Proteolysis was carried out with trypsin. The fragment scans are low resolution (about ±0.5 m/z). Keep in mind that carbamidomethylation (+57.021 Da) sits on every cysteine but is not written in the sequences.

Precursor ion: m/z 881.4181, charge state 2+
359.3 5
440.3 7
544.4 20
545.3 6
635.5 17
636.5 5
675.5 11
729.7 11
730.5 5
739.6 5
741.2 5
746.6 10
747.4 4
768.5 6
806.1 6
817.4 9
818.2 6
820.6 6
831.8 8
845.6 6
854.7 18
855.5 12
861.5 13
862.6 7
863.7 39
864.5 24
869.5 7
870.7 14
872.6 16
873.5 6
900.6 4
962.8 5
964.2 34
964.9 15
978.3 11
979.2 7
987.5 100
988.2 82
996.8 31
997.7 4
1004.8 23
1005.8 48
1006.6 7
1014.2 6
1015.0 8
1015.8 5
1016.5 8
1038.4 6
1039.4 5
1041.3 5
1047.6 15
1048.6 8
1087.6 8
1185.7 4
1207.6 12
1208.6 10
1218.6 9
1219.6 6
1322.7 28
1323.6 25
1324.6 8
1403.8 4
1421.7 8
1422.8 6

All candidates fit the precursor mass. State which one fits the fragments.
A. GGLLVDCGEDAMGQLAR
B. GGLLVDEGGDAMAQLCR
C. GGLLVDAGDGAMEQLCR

A fits best. In terms of matched b and y ions, the counts are 14 for A, 6 for B and 6 for C.

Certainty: 0.99
Labelled peaks: 359.3 y3+, 440.3 b5+, 544.4 y5+, 545.3 y5+ isotope, 675.5 y6+, 746.6 y7+, 747.4 y7+ isotope, 861.5 y8+, 862.6 y8+ isotope, 872.6 parent-H2O++, 1016.5 b10+, 1047.6 y10+, 1048.6 y10+ isotope, 1087.6 b11+, 1207.6 y11+, 1208.6 y11+ isotope, 1218.6 b12+, 1219.6 b12+ isotope, 1322.7 y12+, 1323.6 y12+ isotope, 1421.7 y13+, 1422.8 y13+ isotope